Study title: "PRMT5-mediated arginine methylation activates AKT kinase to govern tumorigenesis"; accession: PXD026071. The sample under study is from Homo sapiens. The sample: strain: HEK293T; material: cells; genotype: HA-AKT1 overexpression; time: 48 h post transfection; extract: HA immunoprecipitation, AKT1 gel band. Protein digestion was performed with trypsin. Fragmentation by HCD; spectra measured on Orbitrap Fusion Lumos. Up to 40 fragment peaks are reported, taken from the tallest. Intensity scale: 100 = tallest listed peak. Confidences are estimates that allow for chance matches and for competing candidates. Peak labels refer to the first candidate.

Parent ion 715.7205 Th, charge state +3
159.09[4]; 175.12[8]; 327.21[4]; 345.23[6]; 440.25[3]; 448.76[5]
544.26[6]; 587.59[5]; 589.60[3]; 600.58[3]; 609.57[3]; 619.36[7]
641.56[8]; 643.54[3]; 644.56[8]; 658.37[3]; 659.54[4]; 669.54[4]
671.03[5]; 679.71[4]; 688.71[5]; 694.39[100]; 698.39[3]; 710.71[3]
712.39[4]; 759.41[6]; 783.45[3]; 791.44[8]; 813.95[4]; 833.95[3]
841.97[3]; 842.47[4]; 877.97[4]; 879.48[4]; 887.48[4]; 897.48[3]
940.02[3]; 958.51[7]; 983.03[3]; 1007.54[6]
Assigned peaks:
y(1): 175.12
b(3): 327.21
b(8)^2: 448.76
b(13)^2: 712.39
y(6)-CH4SO: 759.41
y(7)-CH4SO: 887.48
y(8)-CH4SO: 958.51
b(8)-NH3: 879.48
b(8)-NH3^2: 440.25
b(9)-NH3: 1007.54
parent-CH4SO^3: 694.39
immonium W: 159.09
Best hit: VARELGRNQVAQTWTM[Oxidation]LR, probability 0.60 or something unlisted, probability 0.40
Precursor neutral mass: 2144.140 Da